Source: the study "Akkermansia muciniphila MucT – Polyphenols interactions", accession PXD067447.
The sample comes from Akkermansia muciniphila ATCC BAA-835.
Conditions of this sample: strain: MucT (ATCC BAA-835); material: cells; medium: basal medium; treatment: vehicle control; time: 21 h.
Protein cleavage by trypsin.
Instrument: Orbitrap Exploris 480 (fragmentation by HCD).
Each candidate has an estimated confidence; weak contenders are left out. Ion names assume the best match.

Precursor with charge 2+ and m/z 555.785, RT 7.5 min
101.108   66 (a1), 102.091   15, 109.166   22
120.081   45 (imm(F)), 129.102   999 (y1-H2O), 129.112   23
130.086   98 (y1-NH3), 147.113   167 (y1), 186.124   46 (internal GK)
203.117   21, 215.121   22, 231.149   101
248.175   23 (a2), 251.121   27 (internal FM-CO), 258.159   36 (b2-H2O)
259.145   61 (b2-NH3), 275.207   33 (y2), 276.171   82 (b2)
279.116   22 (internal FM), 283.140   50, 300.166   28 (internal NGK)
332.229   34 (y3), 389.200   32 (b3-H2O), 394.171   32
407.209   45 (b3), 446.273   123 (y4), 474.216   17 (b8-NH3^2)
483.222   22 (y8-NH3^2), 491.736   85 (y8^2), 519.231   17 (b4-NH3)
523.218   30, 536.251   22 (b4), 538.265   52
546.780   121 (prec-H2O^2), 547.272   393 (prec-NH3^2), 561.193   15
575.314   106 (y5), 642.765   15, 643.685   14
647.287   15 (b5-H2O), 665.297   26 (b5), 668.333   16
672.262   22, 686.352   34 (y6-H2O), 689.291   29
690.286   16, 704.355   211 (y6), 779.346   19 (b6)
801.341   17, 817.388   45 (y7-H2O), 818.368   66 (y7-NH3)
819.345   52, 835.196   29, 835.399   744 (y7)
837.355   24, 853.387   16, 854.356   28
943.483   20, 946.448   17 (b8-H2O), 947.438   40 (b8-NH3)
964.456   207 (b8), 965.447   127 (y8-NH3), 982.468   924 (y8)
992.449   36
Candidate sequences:
1. KFMEENGKK, 0.99
Formula: C48H79N13O15S | Monoisotopic mass: 1109.5539 Da | Intensity explained: 88% | Bonds covered: 8 of 8 | Order not fixed by the main ion series: none